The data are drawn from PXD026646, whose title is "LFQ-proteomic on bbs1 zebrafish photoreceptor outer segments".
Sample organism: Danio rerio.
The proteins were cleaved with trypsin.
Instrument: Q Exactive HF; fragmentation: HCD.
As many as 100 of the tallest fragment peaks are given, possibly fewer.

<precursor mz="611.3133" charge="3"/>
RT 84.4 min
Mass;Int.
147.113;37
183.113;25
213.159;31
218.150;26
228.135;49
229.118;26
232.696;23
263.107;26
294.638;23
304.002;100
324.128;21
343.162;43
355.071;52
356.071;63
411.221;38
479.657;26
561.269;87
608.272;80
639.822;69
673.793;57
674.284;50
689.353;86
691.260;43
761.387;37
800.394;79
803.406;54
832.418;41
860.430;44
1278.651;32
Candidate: YHLSGLELSASLPDMAK (confidence 0.90)
Mods: none
Elemental formula: C81H130N20O26S
Calculated monoisotopic mass: 1830.9186 Da
Precursor mass error: -0.3 ppm
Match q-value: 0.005
Precursor neutral mass: 1830.918 Da
Order not fixed by the main ion series: Y1-E7, L8-S9, S11-L12, P13-M15
Fragment ions: 147.11 y1, 218.15 y2, 561.27 y5, 761.39 y7, 800.39 b7, 832.42 y8